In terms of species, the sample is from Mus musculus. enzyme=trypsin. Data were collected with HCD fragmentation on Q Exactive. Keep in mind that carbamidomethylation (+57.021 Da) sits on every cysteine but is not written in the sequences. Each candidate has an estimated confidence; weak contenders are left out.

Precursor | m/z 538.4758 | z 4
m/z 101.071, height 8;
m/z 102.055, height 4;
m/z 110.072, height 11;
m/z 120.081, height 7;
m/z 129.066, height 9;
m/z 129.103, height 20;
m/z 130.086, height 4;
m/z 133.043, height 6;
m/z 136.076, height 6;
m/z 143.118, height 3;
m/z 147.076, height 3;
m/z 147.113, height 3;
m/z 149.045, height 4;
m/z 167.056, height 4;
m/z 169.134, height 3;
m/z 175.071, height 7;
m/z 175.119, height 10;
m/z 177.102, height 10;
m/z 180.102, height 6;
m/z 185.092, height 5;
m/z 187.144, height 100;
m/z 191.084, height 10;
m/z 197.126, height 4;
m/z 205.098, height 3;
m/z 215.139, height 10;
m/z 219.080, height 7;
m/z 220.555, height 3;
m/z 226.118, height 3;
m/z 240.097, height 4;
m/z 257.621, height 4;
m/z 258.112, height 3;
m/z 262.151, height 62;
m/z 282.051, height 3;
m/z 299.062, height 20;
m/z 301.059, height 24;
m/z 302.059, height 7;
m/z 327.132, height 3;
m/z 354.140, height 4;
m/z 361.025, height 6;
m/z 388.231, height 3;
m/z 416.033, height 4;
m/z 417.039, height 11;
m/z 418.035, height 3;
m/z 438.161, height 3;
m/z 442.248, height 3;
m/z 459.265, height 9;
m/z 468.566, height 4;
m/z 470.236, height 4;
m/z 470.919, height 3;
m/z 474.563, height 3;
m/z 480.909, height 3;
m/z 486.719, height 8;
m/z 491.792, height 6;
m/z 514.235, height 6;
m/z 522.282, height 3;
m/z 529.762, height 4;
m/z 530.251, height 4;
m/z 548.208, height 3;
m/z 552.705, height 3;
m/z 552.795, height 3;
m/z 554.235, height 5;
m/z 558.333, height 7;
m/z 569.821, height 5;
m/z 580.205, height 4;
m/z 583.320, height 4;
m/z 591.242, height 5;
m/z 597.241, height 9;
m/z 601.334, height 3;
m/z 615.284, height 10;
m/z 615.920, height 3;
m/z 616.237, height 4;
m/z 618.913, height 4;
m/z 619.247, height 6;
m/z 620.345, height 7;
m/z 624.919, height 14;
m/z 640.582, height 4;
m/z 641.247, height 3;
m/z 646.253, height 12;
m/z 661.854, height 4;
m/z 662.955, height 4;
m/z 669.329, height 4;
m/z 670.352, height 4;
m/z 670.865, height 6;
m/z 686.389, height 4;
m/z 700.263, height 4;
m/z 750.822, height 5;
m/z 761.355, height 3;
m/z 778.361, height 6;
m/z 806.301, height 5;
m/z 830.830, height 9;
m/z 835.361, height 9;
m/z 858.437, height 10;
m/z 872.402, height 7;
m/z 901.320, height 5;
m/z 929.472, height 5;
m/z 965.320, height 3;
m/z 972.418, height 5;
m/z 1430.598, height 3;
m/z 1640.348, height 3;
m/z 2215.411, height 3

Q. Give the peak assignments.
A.
175.119 → y(1)+
262.151 → y(2)+
514.235 → y(4)+
257.621 → y(4)++
615.284 → y(5)+
778.361 → y(6)+
835.361 → y(7)+
972.418 → y(8)+
486.719 → y(8)++
750.822 → y(12)++
830.830 → y(13)++
554.235 → y(13)+++
597.241 → y(14)+++
646.253 → y(15)+++
215.139 → b(2)+
197.126 → b(2)-H2O+
187.144 → a(2)+
354.140 → int(THD)
102.055 → imm E
110.072 → imm H
133.043 → imm C(cam)
136.076 → imm Y

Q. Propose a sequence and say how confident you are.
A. TLM[Oxidation]ECCRPDHGYTHDSR [high]

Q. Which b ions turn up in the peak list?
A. b2.

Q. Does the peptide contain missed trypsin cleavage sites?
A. No.

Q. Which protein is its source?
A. E3 ubiquitin-protein ligase TRIP12 (Trip12, G5E870), residues 1911 to 1927.